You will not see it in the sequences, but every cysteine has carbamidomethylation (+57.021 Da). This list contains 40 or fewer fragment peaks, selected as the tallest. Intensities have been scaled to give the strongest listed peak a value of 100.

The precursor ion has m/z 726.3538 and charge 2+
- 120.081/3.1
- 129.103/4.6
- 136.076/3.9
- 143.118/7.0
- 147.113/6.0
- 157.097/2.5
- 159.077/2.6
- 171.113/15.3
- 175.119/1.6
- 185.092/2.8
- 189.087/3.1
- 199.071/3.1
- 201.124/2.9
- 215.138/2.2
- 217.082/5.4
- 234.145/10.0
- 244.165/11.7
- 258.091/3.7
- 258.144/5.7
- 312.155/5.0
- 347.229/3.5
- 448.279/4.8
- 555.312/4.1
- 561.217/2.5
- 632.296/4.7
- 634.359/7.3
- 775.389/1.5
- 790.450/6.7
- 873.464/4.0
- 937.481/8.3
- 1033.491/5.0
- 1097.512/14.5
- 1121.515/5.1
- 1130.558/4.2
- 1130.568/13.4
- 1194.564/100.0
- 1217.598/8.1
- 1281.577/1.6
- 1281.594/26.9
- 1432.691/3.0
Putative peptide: VASPCM(ox)GVWTLSK
Certainty: high, 99%
Also possible: nothing close
Modified residues: oxidation on M6
Monoisotopic mass: 1450.6949 Da
Share of listed intensity explained: 80%
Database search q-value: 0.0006
Neutral mass: 1450.693 Da
Order taken from the database: V1-A2, G7-V8
Labelled peaks:
129.103: y1-H2O
143.118: a2
147.113: y1
157.097: internal GV
159.077: internal AS
171.113: b2
185.092: internal SP
201.124: internal LS
215.138: internal TL
234.145: y2
258.091: internal PC
258.144: b3
347.229: y3
448.279: y4
561.217: internal PCM(ox)GV
632.296: y11-H2O²⁺
634.359: y5
790.450: y7
937.481: y8
1097.512: y9
1130.568: y10-CH4SO
1194.564: y10
1217.598: y11-CH4SO
1281.594: y11

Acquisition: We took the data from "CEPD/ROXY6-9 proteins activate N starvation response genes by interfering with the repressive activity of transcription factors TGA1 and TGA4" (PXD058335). organism=Arabidopsis thaliana. Conditions of this sample: strain: Col-0; material: root; treatment: biotin 150 µM, 1 h; extract: streptavidin pull-down of biotinylated proteins. The proteins were cleaved with trypsin. Instrument for these spectra: Q Exactive HF. Note that fragments of known charge are reported as if singly charged.